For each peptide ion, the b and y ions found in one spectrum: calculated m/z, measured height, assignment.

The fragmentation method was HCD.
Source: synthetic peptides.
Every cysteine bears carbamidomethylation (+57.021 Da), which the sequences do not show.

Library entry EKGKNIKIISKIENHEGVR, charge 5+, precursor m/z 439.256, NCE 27
175.119 ... 32 y1
230.629 ... 3 y4++
274.187 ... 6 y2
299.159 ... 23 y5++
318.498 ... 26 y8+++
331.209 ... 100 y3
356.180 ... 31 y6++
361.196 ... 7 y9+++
390.207 ... 10 y10+++
399.745 ... 2 b7++
420.702 ... 67 y7++
427.902 ... 15 y11+++
443.261 ... 3 b4
456.287 ... 3 b8++
460.251 ... 74 y4
465.597 ... 28 y12+++
477.244 ... 84 y8++
508.295 ... 23 y13+++
541.291 ... 14 y9++
545.990 ... 6 y14+++
556.345 ... 4 b10++
578.340 ... 14 b15+++
584.004 ... 15 y15+++
584.807 ... 41 y10++
597.310 ... 8 y5
620.393 ... 8 b11++
641.349 ... 18 y11++
670.388 ... 3 b6
697.891 ... 8 y12++
711.353 ... 9 y6
798.478 ... 2 b14++
798.483 ... 2 b7
840.396 ... 6 y7
953.480 ... 4 y8

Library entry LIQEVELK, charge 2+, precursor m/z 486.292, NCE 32
147.113 ... 13 y1
227.175 ... 25 b2
244.658 ... 1 y4++
260.197 ... 31 y2
355.234 ... 3 b3
373.208 ... 4 y6++
389.239 ... 16 y3
429.750 ... 4 y7++
484.277 ... 2 b4
488.308 ... 22 y4
583.345 ... 1 b5
617.350 ... 29 y5
712.388 ... 1 b6
745.409 ... 100 y6
858.493 ... 20 y7

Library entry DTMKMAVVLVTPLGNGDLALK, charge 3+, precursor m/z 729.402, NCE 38
147.113 ... 35 y1
217.082 ... 25 b2
260.197 ... 26 y2
331.234 ... 20 y3
348.122 ... 6 b3
438.720 ... 6 b8++
444.318 ... 29 y4
476.217 ... 10 b4
499.287 ... 29 y10++
549.811 ... 5 y11++
559.345 ... 5 y5
595.320 ... 7 b11++
607.258 ... 19 b5
616.366 ... 22 y6
678.295 ... 33 b6
777.363 ... 90 b7
787.431 ... 63 y8
876.432 ... 100 b8
900.515 ... 29 y9
989.516 ... 44 b9
997.568 ... 82 y10
1098.615 ... 18 y11

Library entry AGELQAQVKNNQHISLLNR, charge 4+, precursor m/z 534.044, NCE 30
129.066 ... 36 b2
175.119 ... 7 y1
258.108 ... 29 b3
371.193 ... 8 b4
402.246 ... 3 y3
426.756 ... 11 y7++
490.785 ... 4 y8++
499.251 ... 6 b5
511.271 ... 5 b14+++
521.962 ... 6 y13+++
545.641 ... 42 y14+++
577.302 ... 8 b11++
588.327 ... 49 y15+++
602.362 ... 52 y5
604.828 ... 13 y10++
626.022 ... 88 y16+++
668.876 ... 16 y11++
669.036 ... 33 y17+++
688.043 ... 100 y18+++
715.446 ... 19 y6
718.410 ... 20 y12++
782.439 ... 16 y13++
817.958 ... 56 y14++
852.505 ... 7 y7
881.987 ... 10 y15++

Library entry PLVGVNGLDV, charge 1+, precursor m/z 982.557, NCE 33
118.086 ... 1 y1
211.144 ... 89 b2
233.113 ... 10 y2
310.213 ... 37 b3
346.197 ... 2 y3
367.234 ... 100 b4
403.219 ... 1 y4
466.302 ... 33 b5
517.262 ... 4 y5
580.345 ... 14 b6
616.330 ... 2 y6
637.367 ... 11 b7
673.352 ... 3 y7
750.451 ... 5 b8
772.420 ... 4 y8
865.478 ... 16 b9
885.504 ... 1 y9

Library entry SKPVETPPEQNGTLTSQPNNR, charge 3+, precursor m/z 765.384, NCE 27
175.119 ... 2 y1
216.134 ... 23 b2
250.632 ... 3 y4++
289.162 ... 3 y2
370.203 ... 1 b7++
403.205 ... 2 y3
408.702 ... 4 y7++
412.255 ... 2 b4
418.729 ... 1 b8++
465.244 ... 5 y8++
500.258 ... 100 y4
541.298 ... 7 b5
544.278 ... 2 y10++
547.280 ... 4 b10++
601.300 ... 3 y11++
604.301 ... 3 b11++
628.316 ... 20 y5
632.812 ... 8 b12++
642.346 ... 27 b6
665.329 ... 6 y12++
683.336 ... 14 b13++
715.348 ... 53 y6
739.398 ... 3 b7
739.878 ... 8 b14++
778.377 ... 3 y14++
790.402 ... 9 b15++
816.396 ... 80 y7
826.903 ... 32 y15++
833.918 ... 2 b16++
877.427 ... 5 y16++
897.947 ... 5 b17++
929.480 ... 36 y8
965.494 ... 9 b9
1030.528 ... 9 y9
1040.009 ... 7 y19++
1087.549 ... 11 y10
1093.552 ... 8 b10
1201.592 ... 7 y11
1207.595 ... 4 b11
1264.617 ... 3 b12
1329.651 ... 1 y12
1365.664 ... 5 b13
1478.749 ... 2 b14
1555.746 ... 1 y14

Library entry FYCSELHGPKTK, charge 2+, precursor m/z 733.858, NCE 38
147.113 ... 26 y1
248.160 ... 40 y2
311.139 ... 43 b2
376.255 ... 8 y3
471.170 ... 20 b3
473.308 ... 45 y4
530.330 ... 100 y5
578.793 ... 22 y10++
660.324 ... 5 y11++
667.389 ... 68 y6
780.473 ... 35 y7
909.515 ... 7 y8
996.547 ... 50 y9
1156.578 ... 60 y10

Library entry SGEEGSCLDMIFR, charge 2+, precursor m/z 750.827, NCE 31
145.061 ... 24 b2
175.119 ... 19 y1
274.103 ... 36 b3
322.187 ... 31 y2
403.146 ... 13 b4
435.271 ... 17 y3
566.312 ... 35 y4
681.339 ... 44 y5
794.423 ... 37 y6
954.454 ... 39 y7
1041.486 ... 39 y8
1098.507 ... 100 y9
1227.550 ... 30 y10

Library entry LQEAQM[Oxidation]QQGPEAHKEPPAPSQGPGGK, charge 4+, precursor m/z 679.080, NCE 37
147.113 ... 3 y1
204.134 ... 7 y2
242.150 ... 55 b2
261.156 ... 4 y3
358.208 ... 32 y4
364.190 ... 40 y8++
371.193 ... 16 b3
399.709 ... 2 y9++
415.230 ... 43 y5
442.230 ... 9 b4
448.235 ... 9 y10++
496.762 ... 54 y11++
543.289 ... 9 y6
570.288 ... 8 b5
625.330 ... 3 y13++
630.321 ... 32 y7
693.860 ... 6 y14++
717.324 ... 4 b6
727.373 ... 100 y8
729.378 ... 12 y15++
732.830 ... 1 b13++
793.900 ... 2 y16++
798.410 ... 16 y9
842.426 ... 14 y17++
845.382 ... 3 b7
861.399 ... 4 b15++
867.410 ... 1 y25+++
870.937 ... 22 y18++
895.463 ... 27 y10
909.926 ... 1 b16++
934.966 ... 1 y19++
958.452 ... 3 b17++
992.516 ... 83 y11
998.995 ... 2 y20++
1072.513 ... 2 y21++
1121.559 ... 9 y12
1249.654 ... 7 y13
1386.712 ... 3 y14

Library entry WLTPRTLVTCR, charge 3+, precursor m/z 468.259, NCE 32
168.078 ... 1 y2++
175.119 ... 7 y1
300.171 ... 3 b2
335.150 ... 2 y2
401.218 ... 1 b3
436.197 ... 8 y3
453.253 ... 3 y7++
501.779 ... 34 y8++
535.266 ... 6 y4
552.303 ... 66 y9++
608.845 ... 100 y10++
614.829 ... 1 b10++
648.350 ... 3 y5
749.397 ... 6 y6
868.504 ... 1 b7

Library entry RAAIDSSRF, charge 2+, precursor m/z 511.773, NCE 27
166.086 ... 15 y1
412.267 ... 9 b4
429.233 ... 43 b8++
496.251 ... 98 y4
527.294 ... 100 b5
611.278 ... 5 y5
614.326 ... 7 b6
701.358 ... 12 b7
795.400 ... 11 y7
866.437 ... 21 y8

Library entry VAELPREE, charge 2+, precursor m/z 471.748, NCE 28
148.060 ... 1 y1
171.113 ... 55 b2
265.632 ... 7 y4++
300.155 ... 30 b3
322.174 ... 2 y5++
413.239 ... 2 b4
433.204 ... 4 y3
530.257 ... 100 y4
643.341 ... 44 y5
666.393 ... 1 b6
772.384 ... 85 y6
795.436 ... 1 b7
843.421 ... 53 y7

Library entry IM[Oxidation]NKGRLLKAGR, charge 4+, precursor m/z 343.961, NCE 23
152.092 ... 6 y3++
175.119 ... 3 y1
232.140 ... 10 y2
261.127 ... 2 b2
290.859 ... 1 y8+++
303.178 ... 18 y3
333.558 ... 3 y9+++
357.555 ... 4 b9+++
371.572 ... 33 y10+++
381.234 ... 1 b10+++
415.239 ... 8 b7++
420.584 ... 100 y11+++
431.272 ... 3 y4
435.785 ... 12 y8++
471.781 ... 3 b8++
499.833 ... 5 y9++
535.829 ... 5 b9++
556.854 ... 2 y10++
829.471 ... 1 b7